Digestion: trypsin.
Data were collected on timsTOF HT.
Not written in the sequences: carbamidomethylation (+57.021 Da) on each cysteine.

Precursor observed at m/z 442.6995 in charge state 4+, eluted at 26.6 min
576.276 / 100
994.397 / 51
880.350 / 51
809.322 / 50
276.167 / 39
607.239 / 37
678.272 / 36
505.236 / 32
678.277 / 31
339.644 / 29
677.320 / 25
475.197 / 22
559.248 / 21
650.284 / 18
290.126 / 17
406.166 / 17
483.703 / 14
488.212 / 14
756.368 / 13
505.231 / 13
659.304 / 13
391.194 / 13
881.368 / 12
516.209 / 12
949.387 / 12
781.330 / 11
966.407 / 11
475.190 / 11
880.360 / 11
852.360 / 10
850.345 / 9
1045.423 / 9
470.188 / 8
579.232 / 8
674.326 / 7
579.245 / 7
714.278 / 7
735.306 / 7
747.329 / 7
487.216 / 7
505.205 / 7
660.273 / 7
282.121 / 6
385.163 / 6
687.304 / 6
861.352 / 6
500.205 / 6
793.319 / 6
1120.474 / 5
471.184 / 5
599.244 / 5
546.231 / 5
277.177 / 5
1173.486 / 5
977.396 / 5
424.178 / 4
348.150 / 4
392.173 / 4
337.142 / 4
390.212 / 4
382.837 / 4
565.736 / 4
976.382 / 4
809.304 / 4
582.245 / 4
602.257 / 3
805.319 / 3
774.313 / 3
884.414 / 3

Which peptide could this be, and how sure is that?
SGHMGHAMANPTANDTR [99%]

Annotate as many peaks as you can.
y(2) = 276.167, b(3) = 282.121, b(7)(2+) = 339.644, y(3) = 391.194, b(5) = 470.188, y(4)-NH3 = 488.212, y(4) = 505.236, b(11)(2+) = 546.231, y(5)-NH3 = 559.248, y(5) = 576.276, a(6) = 579.245, b(6) = 607.239, a(7) = 650.284, y(6)-H2O = 659.304, b(7)-H2O = 660.273, y(6) = 677.320, b(7) = 678.277, y(14)-NH3(2+) = 735.306, y(7)-H2O = 756.368, a(8) = 781.330, b(8) = 809.322, a(9) = 852.360, b(9) = 880.360, a(10) = 966.407, b(10)-H2O = 976.382, b(10) = 994.397

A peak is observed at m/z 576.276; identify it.
The ion y(5) gives the peak at m/z 576.276; it corresponds to the last 5 residues (ANDTR), charge 1+.